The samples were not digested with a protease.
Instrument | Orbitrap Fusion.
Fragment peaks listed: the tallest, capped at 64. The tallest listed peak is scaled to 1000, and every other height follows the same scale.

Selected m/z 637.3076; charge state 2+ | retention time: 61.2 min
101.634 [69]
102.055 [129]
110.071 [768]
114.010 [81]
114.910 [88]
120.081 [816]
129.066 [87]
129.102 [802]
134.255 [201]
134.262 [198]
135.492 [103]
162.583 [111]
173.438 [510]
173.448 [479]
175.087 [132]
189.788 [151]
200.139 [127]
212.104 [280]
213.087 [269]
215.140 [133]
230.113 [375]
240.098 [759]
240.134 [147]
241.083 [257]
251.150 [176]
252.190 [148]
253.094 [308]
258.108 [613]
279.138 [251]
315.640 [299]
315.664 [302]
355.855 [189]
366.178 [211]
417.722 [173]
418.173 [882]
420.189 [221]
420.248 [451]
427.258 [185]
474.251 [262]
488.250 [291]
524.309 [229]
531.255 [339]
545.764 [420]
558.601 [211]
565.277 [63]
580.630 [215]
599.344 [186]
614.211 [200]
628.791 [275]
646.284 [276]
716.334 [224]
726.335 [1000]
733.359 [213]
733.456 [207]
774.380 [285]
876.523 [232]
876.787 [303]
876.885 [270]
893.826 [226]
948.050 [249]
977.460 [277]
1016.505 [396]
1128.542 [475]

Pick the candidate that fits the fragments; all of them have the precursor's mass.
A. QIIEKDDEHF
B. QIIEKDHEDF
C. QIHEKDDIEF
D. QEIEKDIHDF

Candidate D.

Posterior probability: 99%
Assignments:
726.335	b6-NH3
418.173	y3
120.081	Imm-F
110.071	Imm-H
240.098	b2-H2O
258.108	b2
545.764	b9-H2O^2
1016.505	y8
230.113	a2
531.255	y4
253.094	HD internal
488.250	b8-H2O^2
774.380	y6
646.284	y5
628.791	prec-NH3^2
241.083	b2-NH3
366.178	DIH internal
251.150	IH internal
102.055	Imm-E